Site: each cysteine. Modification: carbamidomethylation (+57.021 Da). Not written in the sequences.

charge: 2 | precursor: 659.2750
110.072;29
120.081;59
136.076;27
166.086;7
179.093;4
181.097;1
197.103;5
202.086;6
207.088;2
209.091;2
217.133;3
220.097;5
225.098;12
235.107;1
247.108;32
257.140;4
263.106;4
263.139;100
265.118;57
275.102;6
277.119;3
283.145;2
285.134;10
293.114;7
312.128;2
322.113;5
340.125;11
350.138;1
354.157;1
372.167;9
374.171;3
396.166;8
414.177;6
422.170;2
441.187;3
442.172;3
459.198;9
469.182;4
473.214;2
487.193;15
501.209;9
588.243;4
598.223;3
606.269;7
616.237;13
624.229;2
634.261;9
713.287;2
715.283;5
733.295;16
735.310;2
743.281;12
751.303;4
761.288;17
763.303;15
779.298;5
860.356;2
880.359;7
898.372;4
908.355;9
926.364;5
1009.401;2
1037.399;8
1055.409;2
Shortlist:
- EYFDSHFEPF, probability 99%
Theoretical neutral mass: 1316.5350 Da
Precursor mass error: +0.4 ppm
Share of listed intensity explained: 72%
Bond coverage: 5 of 9
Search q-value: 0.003
Observed mass: 1316.535 Da
Residues the ladder does not order: E1-Y2, F3-H6
Peak identities:
- 166.086: y1
- 263.139: y2
- 293.114: b2
- 779.298: b6
- 926.364: b7
- 1055.409: b8
- 374.171: y3-H2O
- 860.356: y7-H2O
- 275.102: b2-H2O
- 422.170: b3-H2O
- 624.229: b5-H2O
- 761.288: b6-H2O
- 908.355: b7-H2O
- 1037.399: b8-H2O
- 265.118: a2
- 751.303: a6
- 898.372: a7
- 197.103: internal-SH-CO
- 207.088: internal-SH-H2O
- 225.098: internal-SH
- 257.140: internal-HF-CO
- 277.119: internal-FE
- 285.134: internal-HF
- 322.113: internal-DSH-H2O
- 340.125: internal-DSH
- 354.157: internal-SHF-H2O
- 372.167: internal-SHF
- 396.166: internal-HFE-H2O
- 414.177: internal-HFE
- 487.193: internal-FDSH
- 501.209: internal-SHFE
- 110.072: imm H
- 120.081: imm F
- 136.076: imm Y

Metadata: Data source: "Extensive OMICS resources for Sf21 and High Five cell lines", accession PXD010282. Species in the dataset: Spodoptera frugiperda and Trichoplusia ni. Conditions of this sample: strain: Sf21; material: cells; extract: tryptic peptides, high pH reversed-phase prefractionated; method: MaxQuant Andromeda peak list, HCD FTMS. Digestion: trypsin. Charge deconvolution was applied to those fragments whose charge was readable.